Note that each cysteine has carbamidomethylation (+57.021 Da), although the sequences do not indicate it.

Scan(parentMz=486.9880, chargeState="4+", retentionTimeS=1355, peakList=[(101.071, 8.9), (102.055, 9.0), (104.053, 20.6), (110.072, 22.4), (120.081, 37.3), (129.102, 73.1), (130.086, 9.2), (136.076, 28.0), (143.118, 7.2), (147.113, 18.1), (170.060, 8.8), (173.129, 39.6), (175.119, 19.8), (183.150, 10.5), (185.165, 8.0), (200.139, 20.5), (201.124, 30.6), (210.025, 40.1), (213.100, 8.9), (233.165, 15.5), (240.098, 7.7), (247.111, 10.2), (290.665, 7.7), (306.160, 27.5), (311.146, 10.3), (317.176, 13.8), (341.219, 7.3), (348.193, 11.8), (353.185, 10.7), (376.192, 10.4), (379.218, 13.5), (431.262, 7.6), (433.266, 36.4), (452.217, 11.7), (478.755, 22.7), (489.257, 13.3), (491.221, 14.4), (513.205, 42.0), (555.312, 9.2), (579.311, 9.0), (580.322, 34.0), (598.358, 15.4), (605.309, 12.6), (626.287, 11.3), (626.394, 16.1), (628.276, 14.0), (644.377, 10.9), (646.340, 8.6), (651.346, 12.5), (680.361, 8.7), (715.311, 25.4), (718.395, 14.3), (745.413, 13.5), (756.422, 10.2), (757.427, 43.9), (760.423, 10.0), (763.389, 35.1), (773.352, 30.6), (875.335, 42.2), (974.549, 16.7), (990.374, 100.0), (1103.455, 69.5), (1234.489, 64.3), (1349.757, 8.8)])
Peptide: AKLPTSIMIDCSHDNSR
Estimated confidence: 99%
Theoretical neutral mass: 1943.9193 Da
Backbone bonds with an ion: 11 of 16
Protein: 3-deoxy-7-phosphoheptulonate synthase (ACA1_400380, L8GIG5)
Precursor neutral mass: 1943.923 Da
Peak labels: imm(M) 104.053, imm(H) 110.072, y1 175.119, b2 200.139, y3 376.192, y4 491.221, b6 598.358, y5 628.276, y6 715.311, y7 875.335, y8 990.374, y9 1103.455, y10 1234.489

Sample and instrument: Taxon: Acanthamoeba castellanii str. Neff. Sample details: strain: Neff; material: purified mature cyst walls. Protein digestion was performed with trypsin.